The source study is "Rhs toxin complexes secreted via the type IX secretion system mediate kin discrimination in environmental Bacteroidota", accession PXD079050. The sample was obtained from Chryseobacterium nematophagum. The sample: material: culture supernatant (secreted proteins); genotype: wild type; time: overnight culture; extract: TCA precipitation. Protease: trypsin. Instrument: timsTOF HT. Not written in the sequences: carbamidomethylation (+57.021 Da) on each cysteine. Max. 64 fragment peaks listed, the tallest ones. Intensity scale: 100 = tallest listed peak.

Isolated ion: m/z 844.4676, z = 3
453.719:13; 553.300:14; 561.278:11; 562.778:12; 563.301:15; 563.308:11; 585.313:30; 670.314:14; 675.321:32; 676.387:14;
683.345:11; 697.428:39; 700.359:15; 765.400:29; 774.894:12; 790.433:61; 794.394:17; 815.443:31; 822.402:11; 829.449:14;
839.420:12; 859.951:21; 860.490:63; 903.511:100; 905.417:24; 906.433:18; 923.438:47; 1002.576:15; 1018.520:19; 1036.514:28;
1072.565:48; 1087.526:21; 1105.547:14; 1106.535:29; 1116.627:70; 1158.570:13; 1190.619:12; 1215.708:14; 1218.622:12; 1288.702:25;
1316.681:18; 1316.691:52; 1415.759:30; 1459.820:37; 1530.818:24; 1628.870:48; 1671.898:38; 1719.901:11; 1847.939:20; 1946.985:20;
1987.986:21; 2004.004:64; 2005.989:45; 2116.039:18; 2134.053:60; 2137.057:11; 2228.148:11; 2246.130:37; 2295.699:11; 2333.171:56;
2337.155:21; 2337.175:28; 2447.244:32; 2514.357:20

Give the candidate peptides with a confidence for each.
KEVINLYPN[Deamidated]PFVNVINITDISK
Confidence in the match: 98%

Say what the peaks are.
| m/z | ion |
|---|---|
| 903.511 | y8 |
| 1116.627 | y10 |
| 860.490 | b7 |
| 790.433 | y7 |
| 1316.691 | b11 |
| 1072.565 | b9 |
| 1628.870 | b14 |
| 697.428 | b6 |
| 1671.898 | y15 |
| 1459.820 | y13 |
| 1415.759 | b12 |
| 585.313 | b10²⁺ |
| 765.400 | b13²⁺ |
| 1288.702 | a11 |
| 563.301 | y5 |
| 1002.576 | y9 |
| 676.387 | y6 |
| 1215.708 | y11 |